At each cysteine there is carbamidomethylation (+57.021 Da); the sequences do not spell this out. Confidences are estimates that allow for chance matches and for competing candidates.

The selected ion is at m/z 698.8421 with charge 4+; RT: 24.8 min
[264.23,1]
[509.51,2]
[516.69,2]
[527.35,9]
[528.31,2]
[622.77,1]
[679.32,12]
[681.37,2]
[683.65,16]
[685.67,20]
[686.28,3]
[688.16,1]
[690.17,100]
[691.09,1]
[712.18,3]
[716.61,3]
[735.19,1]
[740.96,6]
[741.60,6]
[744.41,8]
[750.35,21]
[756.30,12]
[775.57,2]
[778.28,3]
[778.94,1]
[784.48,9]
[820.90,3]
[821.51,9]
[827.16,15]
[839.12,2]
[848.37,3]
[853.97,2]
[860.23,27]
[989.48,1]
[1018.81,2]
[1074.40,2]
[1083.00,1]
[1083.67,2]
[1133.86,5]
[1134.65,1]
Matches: unknown
Observed mass: 2791.339 Da

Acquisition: Material from Arabidopsis thaliana was analysed. Sample details: material: recombinant phototropin2 protein; genotype: kinase-dead Phot2 (Phot2-DN). Digestion protease: trypsin. Recorded with CID fragmentation (instrument: LTQ Orbitrap). Fragments were measured at unit resolution, so match them within 0.5 m/z.